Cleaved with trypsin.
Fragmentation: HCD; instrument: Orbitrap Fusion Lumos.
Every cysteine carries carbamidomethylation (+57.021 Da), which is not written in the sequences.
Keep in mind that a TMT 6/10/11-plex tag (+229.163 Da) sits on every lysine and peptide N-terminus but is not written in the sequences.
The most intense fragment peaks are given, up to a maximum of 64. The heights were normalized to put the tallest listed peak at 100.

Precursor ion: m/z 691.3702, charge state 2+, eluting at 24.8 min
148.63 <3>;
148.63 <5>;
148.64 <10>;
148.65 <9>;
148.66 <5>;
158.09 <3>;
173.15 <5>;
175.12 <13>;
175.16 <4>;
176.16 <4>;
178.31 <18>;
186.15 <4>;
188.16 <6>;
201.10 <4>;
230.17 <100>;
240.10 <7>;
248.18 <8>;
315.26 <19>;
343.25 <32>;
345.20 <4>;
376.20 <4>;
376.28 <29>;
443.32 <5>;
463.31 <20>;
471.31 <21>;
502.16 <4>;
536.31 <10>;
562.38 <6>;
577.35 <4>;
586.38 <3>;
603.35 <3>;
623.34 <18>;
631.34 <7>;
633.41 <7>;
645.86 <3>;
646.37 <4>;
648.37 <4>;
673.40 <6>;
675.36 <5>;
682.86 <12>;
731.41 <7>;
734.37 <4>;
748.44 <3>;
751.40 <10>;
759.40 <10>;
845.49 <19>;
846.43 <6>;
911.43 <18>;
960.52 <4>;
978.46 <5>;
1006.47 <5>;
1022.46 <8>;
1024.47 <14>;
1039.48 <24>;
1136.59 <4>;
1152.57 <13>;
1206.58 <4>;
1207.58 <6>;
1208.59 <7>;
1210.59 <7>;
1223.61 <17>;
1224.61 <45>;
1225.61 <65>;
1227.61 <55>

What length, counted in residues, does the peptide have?
A total of 7 residues.

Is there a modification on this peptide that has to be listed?
The answer is no.

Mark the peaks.
whole tag (230.17), b1 (343.25), y1 (376.28), y6 (1039.48), b2 (471.31), a1 (315.26), y3 (623.34), y5 (911.43), p-NH3²⁺ (682.86), b4 (759.40), y4 (751.40), y2 (536.31), y6-NH3 (1022.46), b3 (631.34), a4 (731.41), b5 (846.43), a2 (443.32), b6 (1006.47), y4-NH3 (734.37), a3 (603.35)

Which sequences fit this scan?
LQCQSCK
Est. probability: 99%
Runners-up: none